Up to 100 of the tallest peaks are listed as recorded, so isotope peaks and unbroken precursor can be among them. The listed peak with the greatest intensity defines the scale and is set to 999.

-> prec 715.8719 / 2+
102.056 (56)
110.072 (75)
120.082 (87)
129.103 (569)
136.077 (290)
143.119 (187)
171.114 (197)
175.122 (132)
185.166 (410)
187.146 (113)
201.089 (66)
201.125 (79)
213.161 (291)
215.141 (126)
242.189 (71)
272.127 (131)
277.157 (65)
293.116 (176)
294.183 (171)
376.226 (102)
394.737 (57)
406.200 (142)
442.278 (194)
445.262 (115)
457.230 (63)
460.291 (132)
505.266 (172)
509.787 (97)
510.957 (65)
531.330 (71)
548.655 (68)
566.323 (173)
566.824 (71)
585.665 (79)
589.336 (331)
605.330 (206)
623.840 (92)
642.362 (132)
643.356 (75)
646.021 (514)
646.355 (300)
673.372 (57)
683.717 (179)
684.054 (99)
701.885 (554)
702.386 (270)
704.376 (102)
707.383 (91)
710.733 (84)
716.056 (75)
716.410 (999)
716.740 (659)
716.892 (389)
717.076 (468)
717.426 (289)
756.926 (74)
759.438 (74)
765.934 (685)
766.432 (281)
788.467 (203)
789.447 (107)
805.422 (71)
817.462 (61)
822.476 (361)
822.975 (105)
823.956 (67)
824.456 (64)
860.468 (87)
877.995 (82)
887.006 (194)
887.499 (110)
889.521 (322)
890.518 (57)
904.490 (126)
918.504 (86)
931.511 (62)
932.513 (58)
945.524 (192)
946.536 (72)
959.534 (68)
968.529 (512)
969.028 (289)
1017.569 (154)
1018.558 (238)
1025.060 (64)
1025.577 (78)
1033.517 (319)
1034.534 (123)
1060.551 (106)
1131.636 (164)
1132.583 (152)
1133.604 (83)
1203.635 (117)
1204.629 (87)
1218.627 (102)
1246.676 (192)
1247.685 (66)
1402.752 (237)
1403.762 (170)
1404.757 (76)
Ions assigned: 102.056: E immonium | 120.082: F immonium | 175.122: y1 | 201.089: b2 | 272.127: b3 | 642.362: y6 | 860.468: y8 | 931.511: y9 | 932.513: y9 isotope | 1060.551: y10
Proposed peptide: AEAVEAAFPELAGR
Conf.: high, 90%
Other possibilities: n/a
Matched intensity: 5%; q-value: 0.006; Neutral mass: 1429.729 Da; Residues the ladder does not order: A1-E2, A7-F8, P9-G13
Likely co-fragmented peptide: VLYEIKGVDIETAKEALTR/3 at m/z 716.74, with 213.161: b2 | 376.226: b3 | 460.291: y4 | 589.336: y5 | 788.467: y7 | 889.521: y8 | 1017.569: b9 | 1018.558: y9 | 1246.676: y11

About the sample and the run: The sample: material: cells; genotype: wild type; treatment: electron donor: ethanol; dose: 20 mM; medium: sulfate basal medium with cobalt and vitamin B12; time: mid-exponential phase. Digestion: trypsin. The spectra come from Orbitrap Exploris 480, and fragmentation was by HCD.